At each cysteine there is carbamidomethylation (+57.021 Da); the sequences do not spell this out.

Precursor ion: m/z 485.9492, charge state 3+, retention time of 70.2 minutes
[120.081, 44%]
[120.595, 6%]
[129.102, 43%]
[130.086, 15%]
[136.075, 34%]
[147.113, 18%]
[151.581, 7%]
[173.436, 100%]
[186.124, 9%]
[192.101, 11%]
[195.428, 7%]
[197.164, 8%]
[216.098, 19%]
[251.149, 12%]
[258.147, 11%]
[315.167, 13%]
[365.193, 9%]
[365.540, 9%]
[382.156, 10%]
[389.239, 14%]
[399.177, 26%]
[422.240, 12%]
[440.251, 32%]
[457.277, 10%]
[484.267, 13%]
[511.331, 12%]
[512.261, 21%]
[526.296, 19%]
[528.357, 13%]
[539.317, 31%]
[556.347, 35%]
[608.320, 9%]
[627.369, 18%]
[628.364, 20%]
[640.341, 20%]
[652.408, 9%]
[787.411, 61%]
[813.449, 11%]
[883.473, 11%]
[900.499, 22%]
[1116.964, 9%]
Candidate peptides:
- KLTNVLFNHLEK: 0.99
Formula: C67H110N18O18
Calculated mass: 1454.8245 Da
Matched intensity: 61%
Protein: RNA polymerase II-associated protein 3 (Rpap3, Q9D706)
Neutral mass: 1454.826 Da
Order not fixed by the main ion series: K1-N4, L10-E11
What each peak is: {"147.113": "y1 +K", "389.239": "y3 +LE", "526.296": "y4 +H", "640.341": "y5 +N", "787.411": "y6 +F", "900.499": "y7 +L", "457.277": "b4", "556.347": "b5 +V", "129.102": "y1-H2O", "130.086": "y1-NH3", "258.147": "y2-H2O", "883.473": "y7-NH3", "440.251": "b4-NH3", "539.317": "b5-NH3", "652.408": "b6-NH3", "216.098": "int TN", "251.149": "int HL", "315.167": "int TNV", "365.193": "int NHL", "399.177": "int FNH", "512.261": "int LFNH", "120.081": "Imm-F"}

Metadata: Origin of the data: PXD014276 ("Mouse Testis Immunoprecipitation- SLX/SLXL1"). Taxonomy: Mus musculus. Experimental condition: material: testis lysate; treatment: SLX/SLXL1 antibody immunoprecipitation. Protease for the digest: trypsin. Ion dissociation was performed by HCD.